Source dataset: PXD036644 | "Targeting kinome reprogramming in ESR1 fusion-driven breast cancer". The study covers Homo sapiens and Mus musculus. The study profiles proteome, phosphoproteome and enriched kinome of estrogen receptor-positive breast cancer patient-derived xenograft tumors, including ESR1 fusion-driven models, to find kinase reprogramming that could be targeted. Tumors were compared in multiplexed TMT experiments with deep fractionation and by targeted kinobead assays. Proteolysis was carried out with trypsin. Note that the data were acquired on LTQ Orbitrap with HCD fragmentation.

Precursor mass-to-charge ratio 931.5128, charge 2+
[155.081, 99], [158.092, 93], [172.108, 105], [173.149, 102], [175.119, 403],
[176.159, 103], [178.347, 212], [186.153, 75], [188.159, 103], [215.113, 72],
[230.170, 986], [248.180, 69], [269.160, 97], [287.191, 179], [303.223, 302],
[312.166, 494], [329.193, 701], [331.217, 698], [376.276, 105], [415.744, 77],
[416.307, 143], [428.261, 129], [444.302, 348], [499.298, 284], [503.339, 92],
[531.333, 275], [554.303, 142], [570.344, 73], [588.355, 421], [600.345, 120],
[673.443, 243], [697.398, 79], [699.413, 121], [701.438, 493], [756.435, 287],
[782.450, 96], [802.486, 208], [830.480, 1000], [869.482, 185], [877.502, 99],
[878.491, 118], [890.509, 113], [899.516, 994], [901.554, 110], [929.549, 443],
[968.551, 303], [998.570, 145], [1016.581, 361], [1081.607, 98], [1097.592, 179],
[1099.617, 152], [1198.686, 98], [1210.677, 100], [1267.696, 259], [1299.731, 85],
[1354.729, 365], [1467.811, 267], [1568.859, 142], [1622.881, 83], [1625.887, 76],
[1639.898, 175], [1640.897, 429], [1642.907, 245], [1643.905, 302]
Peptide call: (+229.16)-TLSGLEVSM(+15.99)VTAVPGR, probability 0.99
Modified residues: a TMT 6/10/11-plex tag on the N-terminus and oxidation on M9; Monoisotopic mass: 1861.0182 Da; Matched intensity: 77%; Bond coverage: 14 of 15; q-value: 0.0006; Protein's organism: Homo sapiens; Observed mass: 1861.011 Da; Order not shown by the fragments: P14-G15
Fragment matches:
155.08  internal PG
158.09  y1-NH3
175.12  y1
215.11  y2-NH3
230.17  intact tag
303.22  a1
312.17  y3-NH3
329.19  y3
331.22  b1
416.31  a2
428.26  y4
444.30  b2
499.30  y5
503.34  a3
531.33  b3
570.34  b4-H2O
588.36  b4
600.35  y6
673.44  a5
699.41  y7
701.44  b5
782.45  y8-CH4SO
802.49  a6
830.48  b6
869.48  y9-CH4SO
899.52  parent-CH4SO++
901.55  a7
929.55  b7
968.55  y10-CH4SO
998.57  b8-H2O
1016.58  b8
1097.59  y11-CH4SO
1099.62  b9-CH4SO
1198.69  b10-CH4SO
1210.68  y12-CH4SO
1267.70  y13-CH4SO
1299.73  b11-CH4SO
1354.73  y14-CH4SO
1467.81  y15-CH4SO